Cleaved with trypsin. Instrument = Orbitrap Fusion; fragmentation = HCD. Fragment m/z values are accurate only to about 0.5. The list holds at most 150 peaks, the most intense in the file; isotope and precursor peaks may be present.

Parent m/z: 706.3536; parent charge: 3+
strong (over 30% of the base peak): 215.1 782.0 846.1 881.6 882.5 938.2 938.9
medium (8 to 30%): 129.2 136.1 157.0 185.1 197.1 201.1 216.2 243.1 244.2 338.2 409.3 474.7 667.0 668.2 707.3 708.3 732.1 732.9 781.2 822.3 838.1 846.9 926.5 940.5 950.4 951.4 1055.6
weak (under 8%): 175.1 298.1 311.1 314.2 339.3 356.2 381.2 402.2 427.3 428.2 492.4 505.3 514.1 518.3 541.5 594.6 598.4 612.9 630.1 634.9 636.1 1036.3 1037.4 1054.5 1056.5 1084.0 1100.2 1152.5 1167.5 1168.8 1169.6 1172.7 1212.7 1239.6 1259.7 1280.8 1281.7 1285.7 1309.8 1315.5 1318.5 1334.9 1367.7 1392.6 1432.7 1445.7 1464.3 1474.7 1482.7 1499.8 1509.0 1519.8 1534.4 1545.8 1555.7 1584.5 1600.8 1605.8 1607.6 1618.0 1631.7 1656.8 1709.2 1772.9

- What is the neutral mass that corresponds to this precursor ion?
  In daltons, 2116.039, from (m/z − 1.00728) × 3.

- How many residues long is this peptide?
  The peptide has 18 residues.

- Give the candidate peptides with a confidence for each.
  {"EILAEVERNLQDAMQVCR": "99%"}

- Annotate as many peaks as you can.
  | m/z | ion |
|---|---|
| 157.0 | y1-H2O+ |
| 175.1 | y1+ |
| 215.1 | a2+ |
| 243.1 | b2+ |
| 338.2 | b3-H2O+ |
| 356.2 | b3+ |
| 409.3 | b4-H2O+ |
| 427.3 | b4+ |
| 505.3 | y4+ |
| 636.1 | y5+ |
| 667.0 | y11++ |
| 732.1 | y12++ |
| 732.9 | b13-NH3++ or b13-H2O++ |
| 781.2 | y13++ |
| 822.3 | y7+ |
| 846.1 | y14++ |
| 881.6 | y15++ |
| 938.2 | y16++ |
| 940.5 | b8+ |
| 950.4 | y8+ |
| 1054.5 | b9+ |
| 1167.5 | b10+ |
| 1392.6 | b12-H2O+ |

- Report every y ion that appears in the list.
  y1, y4, y5, y7, y8, y11, y12, y13, y14, y15 and y16.

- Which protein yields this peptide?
  T-complex protein 1 subunit gamma (cct3, P50143), residues 381 to 398 (other genes whose proteins hold it: 2).

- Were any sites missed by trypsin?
  It contains 1, located after R8.

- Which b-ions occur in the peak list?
  b2, b3, b4, b8, b9 and b10.